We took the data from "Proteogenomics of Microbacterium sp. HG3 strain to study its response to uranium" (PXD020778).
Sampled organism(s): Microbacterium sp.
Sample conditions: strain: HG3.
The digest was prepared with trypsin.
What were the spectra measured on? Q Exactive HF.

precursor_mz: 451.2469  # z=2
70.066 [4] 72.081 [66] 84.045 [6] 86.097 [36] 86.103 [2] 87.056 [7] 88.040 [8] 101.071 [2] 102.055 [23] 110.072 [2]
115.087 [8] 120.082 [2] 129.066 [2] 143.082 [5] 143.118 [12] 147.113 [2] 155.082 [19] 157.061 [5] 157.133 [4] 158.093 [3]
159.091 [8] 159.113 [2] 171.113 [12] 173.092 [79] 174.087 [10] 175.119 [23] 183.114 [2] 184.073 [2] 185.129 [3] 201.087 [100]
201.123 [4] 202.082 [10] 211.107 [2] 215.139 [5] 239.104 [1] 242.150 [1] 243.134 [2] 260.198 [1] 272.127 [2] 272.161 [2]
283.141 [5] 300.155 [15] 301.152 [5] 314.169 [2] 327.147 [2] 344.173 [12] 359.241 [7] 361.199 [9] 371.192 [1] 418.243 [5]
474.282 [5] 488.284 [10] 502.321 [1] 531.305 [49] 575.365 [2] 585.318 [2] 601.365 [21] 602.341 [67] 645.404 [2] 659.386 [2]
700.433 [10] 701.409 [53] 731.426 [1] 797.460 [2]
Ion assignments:
| m/z | ion |
|---|---|
| 175.12 | y1 +R |
| 361.20 | y2 +W |
| 474.28 | y3 +L |
| 531.31 | y4 +G |
| 602.34 | y5 +A |
| 701.41 | y6 +V |
| 201.09 | b2 +AE |
| 300.16 | b3 +V |
| 371.19 | b4 +A |
| 158.09 | y1-NH3 |
| 344.17 | y2-NH3 |
| 585.32 | y5-NH3 |
| 173.09 | a2 |
| 272.16 | a3 |
| 101.07 | AG-CO internal |
| 129.07 | AG internal |
| 143.12 | VA-CO internal |
| 171.11 | VA internal |
| 242.15 | AGL internal |
| 72.08 | imm(V) |
| 84.05 | imm(E-H2O) |
| 86.10 | imm(L/I) |
| 102.06 | imm(E) |
| 159.09 | imm(W) |
Candidate peptides: {"AEVAGLWR": "99%"}
PTMs: none; Calculated mass: 900.4818 Da; Precursor mass error: -2.8 ppm; Backbone bonds with an ion: 6 of 7; Protein match: Probable cell division protein WhiA (whiA, A0AAJ5VDP6); Position in protein: 124-131; Observed mass: 900.479 Da; Order not shown by the fragments: A1-E2
Likely interfering peptide: NSVLEALR, 2+, precursor 451.26. Ions: b2 202.08, b3 301.15, y3 359.24, y4 488.28, y5 601.37, y6 700.43